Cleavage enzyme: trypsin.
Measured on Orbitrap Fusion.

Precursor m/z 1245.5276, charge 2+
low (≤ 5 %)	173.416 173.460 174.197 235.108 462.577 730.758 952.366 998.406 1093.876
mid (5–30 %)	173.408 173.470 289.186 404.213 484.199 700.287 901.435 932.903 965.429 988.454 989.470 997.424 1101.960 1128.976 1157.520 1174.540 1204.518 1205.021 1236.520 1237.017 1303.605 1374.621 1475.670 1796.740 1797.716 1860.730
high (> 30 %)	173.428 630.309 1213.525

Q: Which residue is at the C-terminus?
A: Lysine, symbol K.

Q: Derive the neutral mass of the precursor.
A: 2489.041 Da, from (m/z − 1.00728) × 2.

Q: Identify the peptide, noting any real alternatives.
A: YAFDENGAM(ox)TAEWSRDPEDAAK 99%

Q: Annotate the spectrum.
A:
mz,ion
235.108,b2
289.186,y3
404.213,y4
484.199,int. PEDAA
630.309,y6
901.435,y8
932.903,y17²⁺
965.429,y18-CH4SO²⁺
988.454,y9
997.424,y18²⁺
1157.520,y10-NH3
1174.540,y10
1213.525,parent-CH4SO²⁺
1236.520,parent-H2O²⁺
1237.017,parent-NH3²⁺
1303.605,y11
1374.621,y12
1475.670,y13
1796.740,b16-CH4SO
1860.730,b16

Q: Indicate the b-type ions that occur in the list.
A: b2 and b16.